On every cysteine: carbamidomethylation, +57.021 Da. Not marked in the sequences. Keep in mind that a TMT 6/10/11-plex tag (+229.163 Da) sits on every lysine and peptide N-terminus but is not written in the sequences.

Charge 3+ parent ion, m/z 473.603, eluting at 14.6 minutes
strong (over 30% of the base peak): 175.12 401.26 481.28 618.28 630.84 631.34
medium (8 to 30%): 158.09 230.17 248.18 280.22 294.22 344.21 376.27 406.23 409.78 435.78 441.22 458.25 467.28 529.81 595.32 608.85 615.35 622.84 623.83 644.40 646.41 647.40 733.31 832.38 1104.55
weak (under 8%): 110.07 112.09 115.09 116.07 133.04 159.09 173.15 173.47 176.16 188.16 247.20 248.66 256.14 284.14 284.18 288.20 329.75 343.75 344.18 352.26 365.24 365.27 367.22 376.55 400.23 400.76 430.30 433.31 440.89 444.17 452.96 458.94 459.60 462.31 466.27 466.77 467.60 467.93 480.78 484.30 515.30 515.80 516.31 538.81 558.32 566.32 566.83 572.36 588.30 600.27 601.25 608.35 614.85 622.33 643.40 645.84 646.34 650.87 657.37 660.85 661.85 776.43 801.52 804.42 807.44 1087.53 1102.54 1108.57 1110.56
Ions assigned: b3 2+ at 401.26 | y4 at 618.28 | b4 2+ at 481.28 | y1 at 175.12 | intact tag at 230.17 | y3 at 458.25 | b5 2+ at 529.81 | b1 2+ at 294.22 | y1-NH3 at 158.09 | y3-NH3 at 441.22 | y5 at 733.31 | y6 at 832.38 | b2 2+ at 343.75 | y4-NH3 at 601.25 | immonium C(cam) at 133.04 | parent-NH3 3+ at 467.93 | immonium R-NH3 at 112.09 | internal PW-CO at 256.14 | parent-H2O 3+ at 467.60 | internal PW at 284.14 | immonium W at 159.09 | b3 at 801.52 | y4-H2O at 600.27 | internal CPW at 444.17
Rank 1: KVDCPWR
Probability correct: 99%
Mods: only the fixed ones
Elemental formula: C58[13C]8H105N15[15N]2O15S
Theoretical neutral mass: 1417.7906 Da
Intensity explained: 44%
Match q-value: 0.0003
Organism: Chaetomium thermophilum
Residues the ladder does not order: none

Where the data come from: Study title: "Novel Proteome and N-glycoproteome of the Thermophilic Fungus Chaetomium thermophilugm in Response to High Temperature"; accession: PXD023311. This one is from Thermochaetoides thermophila. Experimental condition: strain: CGMCC 3.17990; material: mycelium; medium: CCM medium; time: 3 days growth; temperature: 30, 50 and 55 °C mixed in one TMT set; fraction: 18. Proteolysis was carried out with trypsin. These are HCD spectra acquired on Q Exactive Plus.